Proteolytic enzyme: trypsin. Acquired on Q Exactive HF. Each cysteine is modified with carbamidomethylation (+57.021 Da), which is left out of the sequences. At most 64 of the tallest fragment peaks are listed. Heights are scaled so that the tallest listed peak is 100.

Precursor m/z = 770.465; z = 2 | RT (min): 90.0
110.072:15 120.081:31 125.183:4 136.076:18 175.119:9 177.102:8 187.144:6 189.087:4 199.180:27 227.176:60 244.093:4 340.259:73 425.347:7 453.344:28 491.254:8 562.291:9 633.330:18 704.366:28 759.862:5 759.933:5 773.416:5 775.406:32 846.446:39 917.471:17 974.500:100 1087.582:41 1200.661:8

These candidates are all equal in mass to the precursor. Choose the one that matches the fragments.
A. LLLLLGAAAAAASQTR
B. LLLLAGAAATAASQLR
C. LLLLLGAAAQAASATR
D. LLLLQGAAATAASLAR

Answer: A
Number of matched b and y ions: 14 for A, 6 for B, 11 for C and 6 for D.

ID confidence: 99%
Interpreted peaks: y1 = 175.119, y4 = 491.254, y5 = 562.291, y6 = 633.330, y7 = 704.366, y8 = 775.406, y9 = 846.446, y10 = 917.471, y11 = 974.500, y12 = 1087.582, y13 = 1200.661, b2 = 227.176, b3 = 340.259, b4 = 453.344, a2 = 199.180, a4 = 425.347